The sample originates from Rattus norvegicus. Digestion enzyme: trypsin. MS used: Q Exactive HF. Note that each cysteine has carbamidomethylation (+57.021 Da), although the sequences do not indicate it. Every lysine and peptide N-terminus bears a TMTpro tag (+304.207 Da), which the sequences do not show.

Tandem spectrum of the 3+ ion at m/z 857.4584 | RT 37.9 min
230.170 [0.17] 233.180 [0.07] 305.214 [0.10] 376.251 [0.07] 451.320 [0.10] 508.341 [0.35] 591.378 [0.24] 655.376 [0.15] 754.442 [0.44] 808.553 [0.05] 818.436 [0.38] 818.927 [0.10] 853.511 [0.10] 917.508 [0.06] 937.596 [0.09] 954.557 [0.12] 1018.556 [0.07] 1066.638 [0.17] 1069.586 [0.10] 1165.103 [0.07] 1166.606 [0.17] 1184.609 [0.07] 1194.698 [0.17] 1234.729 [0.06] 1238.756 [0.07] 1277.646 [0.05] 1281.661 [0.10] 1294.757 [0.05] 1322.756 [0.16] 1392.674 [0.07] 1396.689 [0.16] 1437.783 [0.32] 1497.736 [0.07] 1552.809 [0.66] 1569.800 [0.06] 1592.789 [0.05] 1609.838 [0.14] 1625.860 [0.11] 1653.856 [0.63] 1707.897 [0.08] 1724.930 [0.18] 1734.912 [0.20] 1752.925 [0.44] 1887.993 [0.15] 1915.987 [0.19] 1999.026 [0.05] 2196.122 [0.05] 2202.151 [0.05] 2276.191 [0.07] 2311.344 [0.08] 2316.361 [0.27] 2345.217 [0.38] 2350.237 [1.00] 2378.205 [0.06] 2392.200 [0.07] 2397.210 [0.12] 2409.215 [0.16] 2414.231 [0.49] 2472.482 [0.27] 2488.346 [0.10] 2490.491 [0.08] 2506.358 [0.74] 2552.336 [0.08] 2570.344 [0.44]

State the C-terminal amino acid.
Residue: lysine (K).

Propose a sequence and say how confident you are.
AKEEQQDDTVYM[Oxidation]GK [0.99]

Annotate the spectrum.
* 305.214 = tag ion
* 376.251 = b1
* 451.320 = y1
* 508.341 = y2
* 591.378 = y3-CH4SO
* 655.376 = y3
* 754.442 = y4-CH4SO
* 808.553 = b2
* 818.436 = y4
* 853.511 = y5-CH4SO
* 917.508 = y5
* 937.596 = b3
* 954.557 = y6-CH4SO
* 1018.556 = y6
* 1066.638 = b4
* 1069.586 = y7-CH4SO
* 1184.609 = y8-CH4SO
* 1194.698 = b5
* 1294.757 = a6
* 1322.756 = b6
* 1437.783 = b7
* 1552.809 = b8
* 1625.860 = a9
* 1653.856 = b9
* 1724.930 = a10
* 1734.912 = b10-H2O
* 1752.925 = b10
* 1887.993 = a11
* 1915.987 = b11
* 1999.026 = b12-CH4SO
* 2570.344 = parent